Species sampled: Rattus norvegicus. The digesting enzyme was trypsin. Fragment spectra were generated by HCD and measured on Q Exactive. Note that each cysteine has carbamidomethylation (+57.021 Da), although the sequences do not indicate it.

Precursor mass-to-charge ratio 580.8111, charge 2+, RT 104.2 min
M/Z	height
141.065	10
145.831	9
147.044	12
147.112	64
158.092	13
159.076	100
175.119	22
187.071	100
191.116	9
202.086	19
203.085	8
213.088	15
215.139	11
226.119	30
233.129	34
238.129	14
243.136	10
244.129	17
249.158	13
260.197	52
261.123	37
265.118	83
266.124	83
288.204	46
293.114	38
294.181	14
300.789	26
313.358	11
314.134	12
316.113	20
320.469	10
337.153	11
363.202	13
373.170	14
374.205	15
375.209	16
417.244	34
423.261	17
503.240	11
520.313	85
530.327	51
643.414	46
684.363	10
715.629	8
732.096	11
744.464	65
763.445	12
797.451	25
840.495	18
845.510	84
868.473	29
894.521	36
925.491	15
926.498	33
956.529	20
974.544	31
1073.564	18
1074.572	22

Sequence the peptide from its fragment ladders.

Converting the precursor at m/z 580.8111 (2+) to neutral mass gives 1159.608 Da.

y series, reading in from the C-terminus, initial value water plus a proton (19.018):
y1 175.119: +156.101 = R
y2 288.204: +113.085 = L/I
y3 417.244: +129.040 = E
y4 530.327: +113.083 = L/I
y5 643.414: +113.087 = L/I
y6 744.464: +101.050 = T
y7 845.510: +101.046 = T
y8 974.544: +129.034 = E
From: last y ion; to: whole peptide (MH+); difference: 186.07 = a mass that would fit W, or A + D, or E + G

Series: b; read from: N-terminus; start: a proton (1.007):
b ion 187.071: +186.064 = a mass that would fit W, or A + D, or E + G
b ion 316.113: +129.042 = E

Sequence with mass gaps: (186.064 Da)ETTLLELR. Mass does not tell L from I, so L stands for either.

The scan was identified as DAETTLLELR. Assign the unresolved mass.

- DA: calculated 186.064, observed 186.064
Its calculated mass is 1159.608 Da, and the precursor gives 1159.608.

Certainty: 99%
Fragment assignments: 187.071 is b2+ | 159.076 is a2+ | 845.510 is y7+ | 744.464 is y6+ | 530.327 is y4+ | 643.414 is y5+ | 288.204 is y2+ | 417.244 is y3+ | 974.544 is y8+ | 175.119 is y1+ | 316.113 is b3+ | 956.529 is y8-H2O+ | 423.261 is y7++ | 158.092 is y1-NH3+